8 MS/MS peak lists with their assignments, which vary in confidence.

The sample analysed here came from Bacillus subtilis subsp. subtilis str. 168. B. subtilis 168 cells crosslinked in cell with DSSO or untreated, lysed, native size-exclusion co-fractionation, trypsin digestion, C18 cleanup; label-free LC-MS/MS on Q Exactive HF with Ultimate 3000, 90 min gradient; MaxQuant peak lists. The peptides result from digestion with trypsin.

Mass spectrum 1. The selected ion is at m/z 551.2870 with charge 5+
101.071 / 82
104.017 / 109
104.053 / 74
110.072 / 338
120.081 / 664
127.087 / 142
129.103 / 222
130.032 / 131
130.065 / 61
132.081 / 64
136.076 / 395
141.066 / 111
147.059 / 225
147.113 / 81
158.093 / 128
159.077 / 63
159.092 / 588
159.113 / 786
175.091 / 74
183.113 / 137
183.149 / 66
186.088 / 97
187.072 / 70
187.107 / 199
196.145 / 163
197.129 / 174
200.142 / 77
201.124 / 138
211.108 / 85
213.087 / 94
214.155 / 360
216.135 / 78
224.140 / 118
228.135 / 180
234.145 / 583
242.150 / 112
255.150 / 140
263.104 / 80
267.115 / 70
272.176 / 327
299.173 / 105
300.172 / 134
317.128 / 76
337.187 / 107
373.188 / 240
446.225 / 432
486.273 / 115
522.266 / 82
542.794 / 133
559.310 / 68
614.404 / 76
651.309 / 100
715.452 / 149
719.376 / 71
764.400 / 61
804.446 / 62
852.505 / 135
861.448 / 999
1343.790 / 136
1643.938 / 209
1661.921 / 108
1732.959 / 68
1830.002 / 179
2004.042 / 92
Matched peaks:
* 272.176 = y2 +PR
* 614.404 = y5 +TIK
* 715.452 = y6 +T
* 852.505 = y7 +H
* 1343.790 = y11
* 1643.938 = y14 +ATQ
* 1830.002 = y16 +GE
* 2004.042 = y17 +C[+71.0371]
* 187.107 = b2 +SV
* 373.188 = b3 +W
* 486.273 = b4 +L
* 158.093 = y1-17
* 255.150 = y2-17
* 159.113 = a2
* 101.071 = immonium Q
* 110.072 = immonium H
* 120.081 = immonium F
* 159.092 = immonium W
Potential peptides:
1. SVWLFDC[+71.0371]GEATQHQILHTTIKPR at M+1	0.90
Protein match: Ribonuclease Z (rnz, P54548)
Location: 32-54
Taxon: Bacillus subtilis

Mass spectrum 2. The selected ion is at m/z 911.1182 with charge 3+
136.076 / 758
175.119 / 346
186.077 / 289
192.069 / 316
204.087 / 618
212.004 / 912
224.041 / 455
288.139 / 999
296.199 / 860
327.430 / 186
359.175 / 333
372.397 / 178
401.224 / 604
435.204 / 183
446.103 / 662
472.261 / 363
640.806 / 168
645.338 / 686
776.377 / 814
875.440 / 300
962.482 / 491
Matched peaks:
* 175.119 = y1 +R
* 435.204 = y3 +ME
* 645.338 = y5 +PI
* 776.377 = y6 +M
* 875.440 = y7 +V
* 962.482 = y8 +S
* 288.139 = b2 +LC[+71.0371]
* 401.224 = b3 +I
* 472.261 = b4 +A
* 359.175 = internal C[+71.0371]IA
* 136.076 = immonium Y
Potential peptides:
1. LC[+71.0371]IAP[+15.9949]TGSISYVQSSTASVMPIMER at M+3	0.90
Protein match: Ribonucleoside-diphosphate reductase subunit alpha (nrdE, P50620)
Location: 576-600
Taxon: Bacillus subtilis

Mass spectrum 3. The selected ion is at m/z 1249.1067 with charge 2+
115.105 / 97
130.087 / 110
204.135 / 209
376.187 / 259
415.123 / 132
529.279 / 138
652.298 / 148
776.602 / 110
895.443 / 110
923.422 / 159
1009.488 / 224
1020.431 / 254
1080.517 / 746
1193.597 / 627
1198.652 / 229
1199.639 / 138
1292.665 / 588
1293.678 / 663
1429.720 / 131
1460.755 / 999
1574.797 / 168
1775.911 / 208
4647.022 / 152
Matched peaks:
* 204.135 = y2 +GK
* 895.443 = y7
* 1080.517 = y9 +AN
* 1193.597 = y10 +I
* 1292.665 = y11 +V
* 1460.755 = y13 +PA
* 1574.797 = y14 +N
* 376.187 = b3 +FLD
* 652.298 = b5 +FE
* 923.422 = b8 +AAE
* 130.087 = y1-17
* 1020.431 = b9-17
* 1293.678 = y11+i
Potential peptides:
1. FLDFEAAENPAVIANNFDW(ox)IGK	0.35

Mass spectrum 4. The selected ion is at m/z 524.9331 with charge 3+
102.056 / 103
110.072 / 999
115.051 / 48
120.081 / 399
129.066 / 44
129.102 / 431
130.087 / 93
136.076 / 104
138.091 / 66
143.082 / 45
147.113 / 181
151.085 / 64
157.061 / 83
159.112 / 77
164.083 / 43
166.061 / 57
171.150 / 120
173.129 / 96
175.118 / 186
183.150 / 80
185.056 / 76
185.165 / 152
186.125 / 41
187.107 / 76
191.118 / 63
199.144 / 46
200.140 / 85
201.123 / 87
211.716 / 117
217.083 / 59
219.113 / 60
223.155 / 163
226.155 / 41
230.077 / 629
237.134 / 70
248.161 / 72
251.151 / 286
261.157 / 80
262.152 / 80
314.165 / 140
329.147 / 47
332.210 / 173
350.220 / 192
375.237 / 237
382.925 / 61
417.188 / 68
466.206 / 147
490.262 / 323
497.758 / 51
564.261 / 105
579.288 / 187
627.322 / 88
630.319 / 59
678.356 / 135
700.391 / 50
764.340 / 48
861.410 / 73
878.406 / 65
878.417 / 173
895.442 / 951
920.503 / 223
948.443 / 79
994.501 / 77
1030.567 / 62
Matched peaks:
* 175.118 = y1 +R
* 262.152 = y2 +S
* 375.237 = y3 +I
* 490.262 = y4 +D
* 627.322 = y5 +H
* 314.165 = y5(2+)
* 895.442 = y8 +PGN
* 994.501 = y9 +V
* 497.758 = y9(2+)
* 230.077 = b2 +NN(deam)
* 329.147 = b3 +V
* 466.206 = b4 +H
* 579.288 = b5 +L
* 678.356 = b6 +V
* 878.417 = y8-17
* 173.129 = internal IS-28
* 201.123 = internal IS
* 223.155 = internal HL-28
* 237.134 = internal VH
* 251.151 = internal HL
* 350.220 = internal VHL
* 110.072 = immonium H
Potential peptides:
1. NN(deam)VHLVPGNHDISR	0.55
2. N(deam)NVHLVPGNHDISR	0.45
The doubt is over which residue is modified.
Protein match: Uncharacterized metallophosphoesterase-like protein YydB (yydB, Q45600)
Location: 76-89
Taxon: Bacillus subtilis

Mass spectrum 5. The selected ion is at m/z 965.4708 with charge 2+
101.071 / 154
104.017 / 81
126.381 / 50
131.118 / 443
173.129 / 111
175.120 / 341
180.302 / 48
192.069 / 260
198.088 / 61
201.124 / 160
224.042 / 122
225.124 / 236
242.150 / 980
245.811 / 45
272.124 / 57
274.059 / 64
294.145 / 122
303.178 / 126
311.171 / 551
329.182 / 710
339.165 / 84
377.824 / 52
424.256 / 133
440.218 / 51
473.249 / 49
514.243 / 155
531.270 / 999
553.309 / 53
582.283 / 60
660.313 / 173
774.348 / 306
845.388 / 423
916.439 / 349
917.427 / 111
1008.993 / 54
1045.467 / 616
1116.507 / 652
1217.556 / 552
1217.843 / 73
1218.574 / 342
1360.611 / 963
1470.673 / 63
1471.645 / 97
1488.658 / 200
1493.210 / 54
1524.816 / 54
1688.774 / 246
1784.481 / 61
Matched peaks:
* 175.120 = y1 +R
* 303.178 = y2 +Q
* 531.270 = y4 +PM
* 660.313 = y5 +E
* 774.348 = y6 +N
* 845.388 = y7 +A
* 916.439 = y8 +A
* 1045.467 = y9 +E
* 1116.507 = y10 +A
* 1217.556 = y11 +T
* 1360.611 = y12 +E(me)
* 1488.658 = y13 +Q
* 1688.774 = y15 +SL
* 242.150 = b2 +LQ
* 329.182 = b3 +S
* 514.243 = y4-17
* 1470.673 = y13-18
* 1471.645 = y13-17
* 225.124 = b2-17
* 311.171 = b3-18
* 424.256 = b4-18
* 173.129 = internal SL-28
* 201.124 = internal SL
* 272.124 = internal QE(me)
* 101.071 = immonium Q
Potential peptides:
1. LQSLQE(me)TAEAANEPMQR	0.90
Share of listed intensity explained: 80%
Cleavages seen: 14 of 16
Protein match: Uncharacterized protein YkuJ (ykuJ, O34588)
Location: 11-27
Taxon: Bacillus subtilis

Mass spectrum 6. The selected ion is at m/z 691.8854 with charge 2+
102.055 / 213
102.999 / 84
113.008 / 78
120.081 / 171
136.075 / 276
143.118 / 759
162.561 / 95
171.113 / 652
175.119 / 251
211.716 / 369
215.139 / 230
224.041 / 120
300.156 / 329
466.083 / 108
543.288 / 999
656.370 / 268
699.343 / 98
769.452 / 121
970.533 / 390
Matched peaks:
* 175.119 = y1 +R
* 543.288 = y4 +PE(me)Q
* 656.370 = y5 +L
* 769.452 = y6 +L
* 970.533 = y8 +SN
* 171.113 = b2 +GI
* 300.156 = b3 +E
* 143.118 = a2
* 102.055 = immonium E
Potential peptides:
1. GIEISNLLPE(me)QR	0.85
Share of listed intensity explained: 71%
Cleavages seen: 7 of 11
Protein match: Pyridoxal 5'-phosphate synthase subunit PdxS (pdxS, P37527)
Location: 277-288
Taxon: Bacillus subtilis

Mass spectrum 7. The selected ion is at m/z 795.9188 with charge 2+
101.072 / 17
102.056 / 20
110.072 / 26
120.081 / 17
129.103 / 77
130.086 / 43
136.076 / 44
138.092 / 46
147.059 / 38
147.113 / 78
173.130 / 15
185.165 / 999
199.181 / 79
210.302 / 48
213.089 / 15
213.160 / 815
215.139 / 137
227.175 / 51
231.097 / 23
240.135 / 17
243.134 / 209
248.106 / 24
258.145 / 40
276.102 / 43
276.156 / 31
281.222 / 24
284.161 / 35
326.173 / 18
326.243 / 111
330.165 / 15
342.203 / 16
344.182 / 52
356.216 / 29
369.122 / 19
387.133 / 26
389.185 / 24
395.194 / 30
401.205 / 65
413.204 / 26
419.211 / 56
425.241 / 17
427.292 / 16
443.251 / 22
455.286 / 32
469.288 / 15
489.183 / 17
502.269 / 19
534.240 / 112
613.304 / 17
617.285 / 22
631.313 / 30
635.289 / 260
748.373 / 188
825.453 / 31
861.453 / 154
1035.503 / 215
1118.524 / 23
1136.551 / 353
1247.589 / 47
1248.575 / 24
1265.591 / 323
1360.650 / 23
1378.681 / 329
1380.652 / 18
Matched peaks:
* 147.113 = y1 +K
* 276.156 = y2 +E
* 419.211 = y3 +E[+14.0157]
* 534.240 = y4 +D
* 635.289 = y5 +T
* 748.373 = y6 +L
* 861.453 = y7 +L
* 1035.503 = y8 +C[+71.0371]
* 1136.551 = y9 +T
* 1265.591 = y10 +E
* 1378.681 = y11 +I
* 213.160 = b2 +VI
* 326.243 = b3 +I
* 455.286 = b4 +E
* 129.103 = y1-18
* 130.086 = y1-17
* 258.145 = y2-18
* 401.205 = y3-18
* 1247.589 = y10-18
* 1248.575 = y10-17
* 825.453 = b7-18
* 185.165 = a2
* 427.292 = a4
* 199.181 = internal II-28
* 213.089 = internal ET-18
* 215.139 = internal LT
* 227.175 = internal II
* 231.097 = internal ET
* 243.134 = internal IE
* 248.106 = internal TC[+71.0371]-28
* 276.102 = internal TC[+71.0371]
* 326.173 = internal IET-18
* 330.165 = internal LTD
* 344.182 = internal IET
* 356.216 = internal IIE
* 389.185 = internal TC[+71.0371]L
* 443.251 = internal LLTD
* 489.183 = internal TDE[+14.0157]E
* 502.269 = internal TC[+71.0371]LL
* 102.056 = immonium E
Potential peptides:
1. VIIETC[+71.0371]LLTDE[+14.0157]EK	0.40

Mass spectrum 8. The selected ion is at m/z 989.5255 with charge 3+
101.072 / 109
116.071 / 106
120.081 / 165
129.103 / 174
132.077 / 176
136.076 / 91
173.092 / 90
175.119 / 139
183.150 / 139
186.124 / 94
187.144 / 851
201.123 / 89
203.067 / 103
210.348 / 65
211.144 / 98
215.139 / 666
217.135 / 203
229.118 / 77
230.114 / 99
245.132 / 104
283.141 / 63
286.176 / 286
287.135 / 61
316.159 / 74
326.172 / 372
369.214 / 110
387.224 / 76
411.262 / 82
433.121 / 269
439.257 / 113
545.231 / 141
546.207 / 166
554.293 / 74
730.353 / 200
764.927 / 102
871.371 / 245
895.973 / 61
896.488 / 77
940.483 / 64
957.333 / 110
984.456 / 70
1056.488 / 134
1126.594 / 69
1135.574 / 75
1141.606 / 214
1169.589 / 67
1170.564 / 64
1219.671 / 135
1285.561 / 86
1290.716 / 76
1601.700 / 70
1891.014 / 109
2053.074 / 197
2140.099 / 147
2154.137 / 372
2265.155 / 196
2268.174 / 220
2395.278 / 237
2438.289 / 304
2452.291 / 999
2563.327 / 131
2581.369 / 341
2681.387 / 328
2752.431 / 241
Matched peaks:
* 175.119 = y1 +R
* 764.927 = y13(2+)
* 895.973 = y15(2+) +FD
* 2053.074 = y17 +YV
* 2154.137 = y18 +T
* 2395.278 = y20 +IQ
* 2452.291 = y21 +G
* 2681.387 = y23 +TQ
* 2752.431 = y24 +A
* 215.139 = b2 +TL
* 286.176 = b3 +A
* 387.224 = b4 +T
* 2265.155 = y19-17
* 2563.327 = y22-17
* 369.214 = b4-18
* 554.293 = b6-18
* 896.488 = b9-18
* 187.144 = a2
* 173.092 = internal AT
* 201.123 = internal LS
* 230.114 = internal TQ
* 287.135 = internal TQG
* 101.072 = immonium Q
* 120.081 = immonium F
* 136.076 = immonium Y
Potential peptides:
1. TLATQGIQTYVFDELRPTPE(me)LSFAVR	0.15
2. TLATQGIQTYVFDE(me)LRPTPELSFAVR	0.10
3. TLATQGIQTYVFDELR(me)PTPELSFAVR	0.10
The doubt is over which residue is modified.